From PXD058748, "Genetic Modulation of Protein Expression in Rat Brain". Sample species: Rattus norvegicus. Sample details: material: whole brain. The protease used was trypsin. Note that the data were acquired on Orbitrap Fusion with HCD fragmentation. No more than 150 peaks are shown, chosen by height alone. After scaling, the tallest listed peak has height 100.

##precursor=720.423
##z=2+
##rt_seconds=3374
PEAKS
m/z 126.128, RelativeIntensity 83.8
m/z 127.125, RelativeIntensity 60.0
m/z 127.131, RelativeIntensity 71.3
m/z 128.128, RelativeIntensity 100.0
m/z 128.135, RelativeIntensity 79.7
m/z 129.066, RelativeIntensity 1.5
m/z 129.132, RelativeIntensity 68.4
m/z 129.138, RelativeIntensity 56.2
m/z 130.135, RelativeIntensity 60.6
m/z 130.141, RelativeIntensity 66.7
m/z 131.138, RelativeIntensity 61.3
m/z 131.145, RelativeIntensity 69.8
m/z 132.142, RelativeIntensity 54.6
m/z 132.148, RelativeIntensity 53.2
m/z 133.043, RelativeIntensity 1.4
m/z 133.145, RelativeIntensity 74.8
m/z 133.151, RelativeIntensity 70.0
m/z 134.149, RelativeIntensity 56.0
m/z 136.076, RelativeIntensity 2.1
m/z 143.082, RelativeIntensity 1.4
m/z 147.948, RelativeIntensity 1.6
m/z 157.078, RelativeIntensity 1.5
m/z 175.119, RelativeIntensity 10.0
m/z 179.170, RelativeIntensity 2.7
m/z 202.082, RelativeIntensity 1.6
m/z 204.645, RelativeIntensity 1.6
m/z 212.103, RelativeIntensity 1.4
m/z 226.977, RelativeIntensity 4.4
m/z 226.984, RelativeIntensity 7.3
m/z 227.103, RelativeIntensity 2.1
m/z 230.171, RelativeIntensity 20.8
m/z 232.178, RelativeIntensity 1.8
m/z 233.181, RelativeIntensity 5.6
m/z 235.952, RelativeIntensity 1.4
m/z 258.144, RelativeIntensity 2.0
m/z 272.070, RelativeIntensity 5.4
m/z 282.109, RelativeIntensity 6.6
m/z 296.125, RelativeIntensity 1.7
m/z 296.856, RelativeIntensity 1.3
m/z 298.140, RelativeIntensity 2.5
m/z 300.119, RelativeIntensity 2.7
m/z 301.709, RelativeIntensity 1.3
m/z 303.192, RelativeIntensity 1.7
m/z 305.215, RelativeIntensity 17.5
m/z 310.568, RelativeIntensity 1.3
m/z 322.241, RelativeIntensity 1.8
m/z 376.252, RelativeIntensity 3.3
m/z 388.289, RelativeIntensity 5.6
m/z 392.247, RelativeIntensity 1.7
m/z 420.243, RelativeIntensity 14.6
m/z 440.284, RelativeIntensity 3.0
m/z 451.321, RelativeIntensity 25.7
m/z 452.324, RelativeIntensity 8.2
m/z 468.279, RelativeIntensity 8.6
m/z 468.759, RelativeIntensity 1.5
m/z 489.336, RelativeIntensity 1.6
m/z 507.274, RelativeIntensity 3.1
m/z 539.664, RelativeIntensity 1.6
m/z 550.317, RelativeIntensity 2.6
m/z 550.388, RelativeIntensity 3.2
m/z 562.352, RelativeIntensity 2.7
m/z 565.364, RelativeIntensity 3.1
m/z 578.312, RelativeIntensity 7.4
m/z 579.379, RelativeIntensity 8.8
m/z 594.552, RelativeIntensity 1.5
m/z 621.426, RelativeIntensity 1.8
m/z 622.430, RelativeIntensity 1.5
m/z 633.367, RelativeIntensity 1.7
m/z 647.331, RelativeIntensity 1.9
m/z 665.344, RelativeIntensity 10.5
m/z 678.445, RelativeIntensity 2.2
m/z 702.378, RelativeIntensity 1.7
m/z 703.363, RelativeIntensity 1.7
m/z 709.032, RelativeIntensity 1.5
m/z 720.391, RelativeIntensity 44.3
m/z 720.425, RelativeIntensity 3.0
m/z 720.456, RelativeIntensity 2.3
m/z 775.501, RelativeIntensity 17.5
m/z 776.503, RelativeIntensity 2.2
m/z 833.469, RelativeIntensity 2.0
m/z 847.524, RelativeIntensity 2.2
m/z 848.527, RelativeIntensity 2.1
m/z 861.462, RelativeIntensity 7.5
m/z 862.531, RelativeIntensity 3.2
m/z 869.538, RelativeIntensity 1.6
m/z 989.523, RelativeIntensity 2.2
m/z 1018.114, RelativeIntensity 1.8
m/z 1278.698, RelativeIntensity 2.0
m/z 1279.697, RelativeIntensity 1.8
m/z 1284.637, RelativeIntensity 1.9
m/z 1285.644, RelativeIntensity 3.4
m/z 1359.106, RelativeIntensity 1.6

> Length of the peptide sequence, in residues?
It has 8 residues.

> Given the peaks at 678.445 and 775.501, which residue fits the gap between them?
Taking the difference yields 97.056, in agreement with proline (P), residue mass 97.053.

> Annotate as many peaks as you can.
m/z 126.13: tag reporter
m/z 127.13: tag reporter
m/z 127.13: tag reporter
m/z 128.13: tag reporter
m/z 128.14: tag reporter
m/z 129.13: tag reporter
m/z 129.14: tag reporter
m/z 130.14: tag reporter
m/z 130.14: tag reporter
m/z 131.14: tag reporter
m/z 131.15: tag reporter
m/z 132.14: tag reporter
m/z 132.15: tag reporter
m/z 133.15: tag reporter
m/z 133.15: tag reporter
m/z 134.15: tag reporter
m/z 305.22: tag ion
m/z 392.25: a1
m/z 420.24: b1
m/z 451.32: y1
m/z 452.32: y1 13C
m/z 507.27: b2
m/z 550.32: a3
m/z 562.35: y2-NH3
m/z 578.31: b3
m/z 579.38: y2
m/z 647.33: b4-H2O
m/z 665.34: b4
m/z 678.45: y3
m/z 720.43: precursor²⁺
m/z 775.50: y4
m/z 776.50: y4 13C
m/z 833.47: a6
m/z 861.46: b6
m/z 862.53: y5
m/z 989.52: b7

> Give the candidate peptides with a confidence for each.
[TMTpro]-DSASPVQK[TMTpro]
Reliability: 99%
Could also be: none

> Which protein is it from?
Treacle ribosome biogenesis factor 1 (Tcof1, D4A206), residues 1337 to 1344.

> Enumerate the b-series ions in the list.
b1, b2, b3, b4, b6 and b7.

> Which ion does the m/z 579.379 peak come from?
The signal at m/z 579.379 is annotated y2: the last 2 residues (QK), charge 1+.